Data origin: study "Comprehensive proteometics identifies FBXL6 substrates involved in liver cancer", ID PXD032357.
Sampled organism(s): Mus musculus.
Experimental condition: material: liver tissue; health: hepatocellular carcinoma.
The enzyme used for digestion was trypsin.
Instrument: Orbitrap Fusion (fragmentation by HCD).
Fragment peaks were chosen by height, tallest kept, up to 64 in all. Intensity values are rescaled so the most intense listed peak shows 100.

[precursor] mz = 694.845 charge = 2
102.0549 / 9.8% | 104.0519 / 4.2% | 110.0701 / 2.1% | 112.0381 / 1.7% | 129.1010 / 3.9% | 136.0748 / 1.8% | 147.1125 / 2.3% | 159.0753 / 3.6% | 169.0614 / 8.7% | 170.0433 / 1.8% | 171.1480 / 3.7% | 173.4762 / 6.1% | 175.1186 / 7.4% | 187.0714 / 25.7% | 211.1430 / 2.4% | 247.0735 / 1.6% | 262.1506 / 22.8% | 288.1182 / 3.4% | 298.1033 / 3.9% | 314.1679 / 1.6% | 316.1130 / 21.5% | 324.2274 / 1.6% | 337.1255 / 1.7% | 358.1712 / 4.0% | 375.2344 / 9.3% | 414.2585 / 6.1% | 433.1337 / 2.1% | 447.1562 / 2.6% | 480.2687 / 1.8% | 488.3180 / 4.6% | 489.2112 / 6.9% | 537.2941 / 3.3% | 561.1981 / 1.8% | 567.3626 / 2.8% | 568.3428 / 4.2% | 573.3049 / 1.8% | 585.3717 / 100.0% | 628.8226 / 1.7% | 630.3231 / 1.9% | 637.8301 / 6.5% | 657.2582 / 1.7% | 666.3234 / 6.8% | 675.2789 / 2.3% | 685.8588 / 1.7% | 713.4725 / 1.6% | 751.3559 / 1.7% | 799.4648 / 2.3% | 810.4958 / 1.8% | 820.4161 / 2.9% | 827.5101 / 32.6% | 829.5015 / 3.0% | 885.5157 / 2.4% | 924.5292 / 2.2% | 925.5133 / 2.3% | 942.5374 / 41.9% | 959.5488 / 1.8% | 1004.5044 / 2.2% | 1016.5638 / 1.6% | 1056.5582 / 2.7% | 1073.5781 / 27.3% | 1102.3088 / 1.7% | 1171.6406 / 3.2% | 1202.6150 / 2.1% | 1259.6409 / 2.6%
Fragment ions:
175.12	y(1) +R
262.15	y(2) +S
375.23	y(3) +I
488.32	y(4) +L
585.37	y(5) +P
827.51	y(6) +K(gg)
414.26	y(6)++
942.54	y(7) +D
1073.58	y(8) +M
537.29	y(8)++
1202.62	y(9) +E
1259.64	y(10) +G
630.32	y(10)++
187.07	b(2) +(ac)-SG
316.11	b(3) +E
447.16	b(4) +M
567.36	y(5)-H2O
568.34	y(5)-NH3
924.53	y(7)-H2O
925.51	y(7)-NH3
1056.56	y(8)-NH3
169.06	b(2)-H2O
298.10	b(3)-H2O
102.05	a(1)
159.08	a(2)
288.12	a(3)
211.14	int PL
247.07	int MD
324.23	int PLI
358.17	int DK(gg)
489.21	int MDK(gg)
104.05	immonium M
Matches:
- (ac)-SGEMDK(gg)PLISR, probability 0.99
Backbone bonds with an ion: 10 of 10
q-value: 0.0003
Species: Mus musculus